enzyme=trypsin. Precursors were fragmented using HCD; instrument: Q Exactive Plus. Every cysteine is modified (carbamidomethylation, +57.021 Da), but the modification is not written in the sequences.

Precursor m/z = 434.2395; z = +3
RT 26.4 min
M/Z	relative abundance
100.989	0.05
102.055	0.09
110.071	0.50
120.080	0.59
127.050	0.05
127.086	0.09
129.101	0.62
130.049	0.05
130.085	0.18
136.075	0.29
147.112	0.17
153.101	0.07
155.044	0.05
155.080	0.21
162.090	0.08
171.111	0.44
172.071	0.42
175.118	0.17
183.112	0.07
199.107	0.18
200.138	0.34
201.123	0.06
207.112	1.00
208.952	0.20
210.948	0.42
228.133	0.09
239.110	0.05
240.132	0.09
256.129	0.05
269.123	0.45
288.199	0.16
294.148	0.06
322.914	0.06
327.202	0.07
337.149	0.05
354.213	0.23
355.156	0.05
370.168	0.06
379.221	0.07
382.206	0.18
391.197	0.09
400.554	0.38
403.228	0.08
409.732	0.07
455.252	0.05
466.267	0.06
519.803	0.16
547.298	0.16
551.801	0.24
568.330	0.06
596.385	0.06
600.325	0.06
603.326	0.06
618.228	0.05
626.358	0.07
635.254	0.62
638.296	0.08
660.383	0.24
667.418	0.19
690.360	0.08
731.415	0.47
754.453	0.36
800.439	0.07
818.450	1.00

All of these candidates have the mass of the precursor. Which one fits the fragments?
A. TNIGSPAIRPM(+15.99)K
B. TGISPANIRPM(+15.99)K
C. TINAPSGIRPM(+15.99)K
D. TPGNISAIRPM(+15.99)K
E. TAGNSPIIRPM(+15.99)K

D: TPGNISAIRPM(+15.99)K.

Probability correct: 0.99
Labelled peaks:
y7	818.450
y1-H2O	129.101
y6	731.415
int. PGN	269.123
a2	171.111
y11+++	400.554
y7-CH4SO	754.453
y10++	551.801
y5	660.383
y6-CH4SO	667.418
int. PGNI	382.206
y1-NH3	130.085
b2	199.107
y1	147.112
y4	547.298
y10-CH4SO++	519.803
a3	228.133
y3	391.197
y7-H2O	800.439
y7++	409.732
y3-CH4SO	327.202
y8++	466.267
y11-CH4SO++	568.330
y11++	600.325
y2	294.148
y5-CH4SO	596.385
b4	370.168
b3	256.129